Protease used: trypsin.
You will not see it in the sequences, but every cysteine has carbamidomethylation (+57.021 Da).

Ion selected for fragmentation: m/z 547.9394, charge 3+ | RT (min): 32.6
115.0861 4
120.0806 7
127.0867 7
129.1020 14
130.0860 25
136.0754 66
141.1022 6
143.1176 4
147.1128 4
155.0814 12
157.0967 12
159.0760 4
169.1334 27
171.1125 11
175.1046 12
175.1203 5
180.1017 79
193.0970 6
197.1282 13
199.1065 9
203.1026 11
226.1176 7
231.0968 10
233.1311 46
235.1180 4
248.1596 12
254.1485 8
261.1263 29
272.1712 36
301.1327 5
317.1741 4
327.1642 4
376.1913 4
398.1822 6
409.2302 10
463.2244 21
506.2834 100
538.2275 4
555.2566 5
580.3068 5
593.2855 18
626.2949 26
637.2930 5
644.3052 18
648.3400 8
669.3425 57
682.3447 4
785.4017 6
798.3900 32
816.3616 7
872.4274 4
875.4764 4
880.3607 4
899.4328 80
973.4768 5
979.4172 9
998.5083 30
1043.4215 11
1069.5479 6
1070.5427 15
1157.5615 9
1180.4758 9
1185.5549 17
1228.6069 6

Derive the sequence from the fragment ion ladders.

The precursor has m/z 547.9394 and charge 3+, which gives a neutral mass of 1640.796 Da.

With water plus a proton (19.018) as the starting point, the y ladder from the C-terminus reads:
y1 175.1203: +156.1025 = R
y2 272.1712: +97.0509 = P
y3 409.2302: +137.0590 = H
y4 506.2834: +97.0532 = P
y5 669.3425: +163.0591 = Y
y6 798.3900: +129.0475 = E
y7 899.4328: +101.0428 = T
y8 998.5083: +99.0755 = V
y9 1069.5479: +71.0396 = A
Interval from the last y ion to the full peptide (MH+): 572.26 = residues left unassigned

b ions in order from the N-terminus, measured from a proton (1.007):
b2 261.1263: +260.1190 = a gap (could be L/I + M(+15.99), or P + Y, in either order)
b? 644.3052: +383.1789 = residues left unassigned
b? 973.4768: +329.1716 = residues left unassigned

From b 261.1263, y 1069.5479 and the neutral mass: 312.14 = residues left unassigned

Sequence with mass gaps: [260.1190 Da][312.14 Da]AVTEYPHPR.

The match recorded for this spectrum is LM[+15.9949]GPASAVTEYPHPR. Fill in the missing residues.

260.1190: LM[+15.9949], 260.119 by calculation
312.14: GPAS, 312.143 by calculation
Calculated mass 1640.798 Da; observed 1640.796 Da.

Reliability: near certain
Fragment ions:
internal-GP-CO: 127.0867
immonium Y: 136.0754
internal-AV-CO: 143.1176
internal-GP: 155.0814
internal-AS: 159.0760
internal-AV: 171.1125
y1: 175.1203
b2-CH4SO: 197.1282
internal-TE-CO: 203.1026
internal-GPA: 226.1176
internal-TE: 231.0968
a2: 233.1311
internal-PH: 235.1180
b3-CH4SO: 254.1485
b2: 261.1263
y2: 272.1712
internal-PASA: 327.1642
internal-YPH: 398.1822
y3: 409.2302
y4: 506.2834
b6-H2O: 555.2566
b7-CH4SO: 580.3068
b7-H2O: 626.2949
b7: 644.3052
y5: 669.3425
y13-H2O²⁺: 682.3447
y6: 798.3900
y7: 899.4328
b10: 973.4768
y8: 998.5083
y9: 1069.5479